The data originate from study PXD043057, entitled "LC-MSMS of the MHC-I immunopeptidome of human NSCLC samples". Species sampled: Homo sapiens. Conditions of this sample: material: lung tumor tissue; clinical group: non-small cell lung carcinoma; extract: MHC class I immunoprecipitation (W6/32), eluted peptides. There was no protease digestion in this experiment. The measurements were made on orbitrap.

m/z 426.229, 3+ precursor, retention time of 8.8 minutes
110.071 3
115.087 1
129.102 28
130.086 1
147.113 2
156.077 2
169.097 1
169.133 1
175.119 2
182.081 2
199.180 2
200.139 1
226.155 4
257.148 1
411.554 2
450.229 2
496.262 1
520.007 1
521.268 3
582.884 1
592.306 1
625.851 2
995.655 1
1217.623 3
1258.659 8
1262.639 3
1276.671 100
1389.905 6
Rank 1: RRAEATAASTSR
Confidence: 0.90
Modifications: none; Intensity explained: 60%; Cleavages seen: 5 of 11; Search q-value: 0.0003; Taxon: Homo sapiens; Stretches of unproven order: R1-E4, A5-T6, S9-S11
Identified fragments: {"precursor": 1276.671, "y5": 521.268, "y1": 175.119, "y4": 450.229, "y6": 592.306, "b4++": 257.148, "b4-NH3": 496.262}